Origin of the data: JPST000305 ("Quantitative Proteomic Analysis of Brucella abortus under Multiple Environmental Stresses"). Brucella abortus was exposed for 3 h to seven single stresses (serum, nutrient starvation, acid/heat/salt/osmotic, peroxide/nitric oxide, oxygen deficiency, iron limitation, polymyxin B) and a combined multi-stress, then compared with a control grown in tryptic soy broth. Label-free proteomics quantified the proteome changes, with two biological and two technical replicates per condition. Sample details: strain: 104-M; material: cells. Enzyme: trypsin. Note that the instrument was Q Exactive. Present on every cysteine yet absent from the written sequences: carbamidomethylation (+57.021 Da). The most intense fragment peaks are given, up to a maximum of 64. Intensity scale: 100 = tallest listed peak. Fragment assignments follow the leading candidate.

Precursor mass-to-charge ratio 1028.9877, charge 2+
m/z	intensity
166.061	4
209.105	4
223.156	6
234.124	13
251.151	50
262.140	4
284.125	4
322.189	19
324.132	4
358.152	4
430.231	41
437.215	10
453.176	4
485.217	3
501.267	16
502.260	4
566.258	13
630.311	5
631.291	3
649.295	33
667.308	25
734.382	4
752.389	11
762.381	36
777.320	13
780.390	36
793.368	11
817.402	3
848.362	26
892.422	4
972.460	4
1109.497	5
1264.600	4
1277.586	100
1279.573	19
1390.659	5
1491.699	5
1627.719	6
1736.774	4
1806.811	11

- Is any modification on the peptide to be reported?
  Nope.

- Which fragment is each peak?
  262.140	y2 +DK
430.231	y4 +PA
501.267	y5 +A
630.311	y6 +E
793.368	y7 +Y
1109.497	y10 +GCV
1277.586	y12 +PA
1390.659	y13 +I
1806.811	y17
251.151	b2 +LH
322.189	b3 +A
437.215	b4 +D
566.258	b5 +E
667.308	b6 +T
780.390	b7 +I
1264.600	b12
649.295	b6-H2O
762.381	b7-H2O
223.156	a2
752.389	a7
209.105	internal-HA
284.125	internal-PAD
324.132	internal-HAD
453.176	internal-HADE
485.217	internal-PAGCV

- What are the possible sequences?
  LHADETIPAGCVYEAPADK [very high, 99%]